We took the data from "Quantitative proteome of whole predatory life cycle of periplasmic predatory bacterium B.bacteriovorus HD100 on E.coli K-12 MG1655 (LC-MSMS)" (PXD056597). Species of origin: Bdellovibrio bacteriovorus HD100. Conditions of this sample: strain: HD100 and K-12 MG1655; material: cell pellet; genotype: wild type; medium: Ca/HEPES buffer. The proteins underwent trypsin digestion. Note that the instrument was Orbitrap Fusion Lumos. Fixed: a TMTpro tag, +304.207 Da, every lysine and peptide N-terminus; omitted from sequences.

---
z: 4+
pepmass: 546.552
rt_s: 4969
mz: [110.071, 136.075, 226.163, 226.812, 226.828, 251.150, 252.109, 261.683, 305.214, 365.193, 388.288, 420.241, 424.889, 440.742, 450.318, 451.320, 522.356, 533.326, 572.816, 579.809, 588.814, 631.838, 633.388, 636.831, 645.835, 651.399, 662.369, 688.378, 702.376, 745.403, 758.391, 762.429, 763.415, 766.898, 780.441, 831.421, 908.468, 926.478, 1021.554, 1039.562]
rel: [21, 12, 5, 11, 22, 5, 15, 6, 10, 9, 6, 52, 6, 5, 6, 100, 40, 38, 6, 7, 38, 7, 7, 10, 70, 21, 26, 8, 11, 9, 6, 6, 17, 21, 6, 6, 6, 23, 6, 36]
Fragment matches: y1 (451.320), y1(2+) (226.163), y2 (522.356), y2(2+) (261.683), y3 (651.399), y4 (780.441), y7(2+) (572.816), b1 (420.241), b2 (533.326), b3 (662.369), b4 (763.415), b5 (926.478), b6 (1039.562), b7(2+) (588.814), b8(2+) (645.835), b9(2+) (702.376), b10(2+) (766.898), b11(2+) (831.421), y3-H2O (633.388), y4-H2O (762.429), b4-H2O (745.403), b5-H2O (908.468), b6-H2O (1021.554), b7-H2O(2+) (579.809), b8-H2O(2+) (636.831), b10-NH3(2+) (758.391), int LH (251.150), int HN (252.109), int LHN (365.193), H immonium (110.071), Y immonium (136.075), intact tag (305.214)
Suggested sequence: DLETYLHNIEEAK
Confidence: 99%
Chemical formula: C85[13C]14H157N19[15N]4O31
Theoretical neutral mass: 2182.1767 Da
Matched intensity: 90%
Cleavages seen: 12 of 12
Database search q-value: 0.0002
Species: Bdellovibrio bacteriovorus